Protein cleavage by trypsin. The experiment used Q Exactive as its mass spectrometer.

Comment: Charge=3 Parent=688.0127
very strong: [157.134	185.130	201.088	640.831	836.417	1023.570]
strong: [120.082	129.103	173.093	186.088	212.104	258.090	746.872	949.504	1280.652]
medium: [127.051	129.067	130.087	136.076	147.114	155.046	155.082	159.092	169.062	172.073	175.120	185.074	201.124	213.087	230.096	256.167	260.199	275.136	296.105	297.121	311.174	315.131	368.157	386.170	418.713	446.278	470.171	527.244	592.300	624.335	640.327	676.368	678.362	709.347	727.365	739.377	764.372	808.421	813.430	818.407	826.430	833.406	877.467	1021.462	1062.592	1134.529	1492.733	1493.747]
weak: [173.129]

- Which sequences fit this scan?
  {"AIAEGQPDPC[+57.0215]PLHTEWLK": 0.99}

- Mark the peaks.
  147.114  y1
260.199  y2
446.278  y3
676.368  y5
813.430  y6
1023.570  y8
592.300  y9^2
1280.652  y10
640.831  y10^2
1492.733  y12
746.872  y12^2
185.130  b2
256.167  b3
129.103  y1-H2O
130.087  y1-NH3
764.372  b8-H2O
157.134  a2
173.093  int(AE-CO)
186.088  int(GQ)
201.088  int(AE)
213.087  int(PD)
230.096  int(PC[+57.0215]-CO)
258.090  int(PC[+57.0215])
297.121  int(EGQ-H2O)
315.131  int(EGQ)
368.157  int(HTE)
386.170  int(AEGQ)
470.171  int(PDPC[+57.0215])
159.092  imm(W)
1493.747  y12 13C